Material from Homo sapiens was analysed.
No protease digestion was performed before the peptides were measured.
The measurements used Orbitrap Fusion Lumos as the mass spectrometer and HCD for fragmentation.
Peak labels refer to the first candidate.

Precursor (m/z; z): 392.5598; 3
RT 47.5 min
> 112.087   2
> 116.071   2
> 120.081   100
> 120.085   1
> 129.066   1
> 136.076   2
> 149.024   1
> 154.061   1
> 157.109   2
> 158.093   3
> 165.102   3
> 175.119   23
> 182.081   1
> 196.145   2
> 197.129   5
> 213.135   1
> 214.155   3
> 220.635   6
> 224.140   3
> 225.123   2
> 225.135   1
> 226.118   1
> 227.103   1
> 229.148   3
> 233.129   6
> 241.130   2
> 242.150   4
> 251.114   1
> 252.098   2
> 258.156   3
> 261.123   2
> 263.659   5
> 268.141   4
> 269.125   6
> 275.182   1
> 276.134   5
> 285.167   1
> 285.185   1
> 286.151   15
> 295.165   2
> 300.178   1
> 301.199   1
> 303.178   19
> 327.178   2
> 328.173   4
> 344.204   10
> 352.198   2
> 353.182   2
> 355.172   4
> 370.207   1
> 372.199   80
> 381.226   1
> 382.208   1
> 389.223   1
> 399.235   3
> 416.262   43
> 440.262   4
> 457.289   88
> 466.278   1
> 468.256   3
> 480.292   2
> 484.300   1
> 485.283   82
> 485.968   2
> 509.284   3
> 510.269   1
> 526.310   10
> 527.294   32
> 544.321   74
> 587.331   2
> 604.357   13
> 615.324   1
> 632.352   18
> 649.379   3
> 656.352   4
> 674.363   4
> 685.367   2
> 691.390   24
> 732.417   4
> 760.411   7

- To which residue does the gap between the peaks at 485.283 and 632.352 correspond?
  The gap is 147.069, which matches phenylalanine (F), residue mass 147.068.

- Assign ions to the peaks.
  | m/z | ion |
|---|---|
| 112.087 | Imm-R-NH3 |
| 120.081 | Imm-F |
| 157.109 | y1-H2O |
| 158.093 | y1-NH3 |
| 175.119 | y1 |
| 214.155 | int QI-CO |
| 241.130 | b2-NH3 |
| 242.150 | int QI |
| 258.156 | b2 |
| 276.134 | int FQ |
| 285.167 | y2-H2O |
| 286.151 | y2-NH3 |
| 303.178 | y2 |
| 344.204 | a3 |
| 355.172 | b3-NH3 |
| 370.207 | int QIQ |
| 372.199 | b3 |
| 399.235 | y3-NH3 |
| 416.262 | y3 |
| 457.289 | a4 |
| 468.256 | b4-NH3 |
| 485.283 | b4 |
| 526.310 | y4-H2O |
| 527.294 | y4-NH3 |
| 544.321 | y4 |
| 604.357 | a5 |
| 615.324 | b5-NH3 |
| 632.352 | b5 |
| 674.363 | y5-NH3 |
| 691.390 | y5 |
| 732.417 | a6 |
| 760.411 | b6 |

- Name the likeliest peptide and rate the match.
  RTNIFQIQR
ID confidence: 99%
Alternative assignments: none in contention

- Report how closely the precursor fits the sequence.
  The m/z should be 392.5596 in theory, so the error is +0.4 ppm.

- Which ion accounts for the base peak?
  The peak at m/z 120.081 is Imm-F: the immonium ion of phenylalanine.

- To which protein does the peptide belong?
  E3 ubiquitin-protein ligase HUWE1 (HUWE1, Q7Z6Z7), residues 3297 to 3305.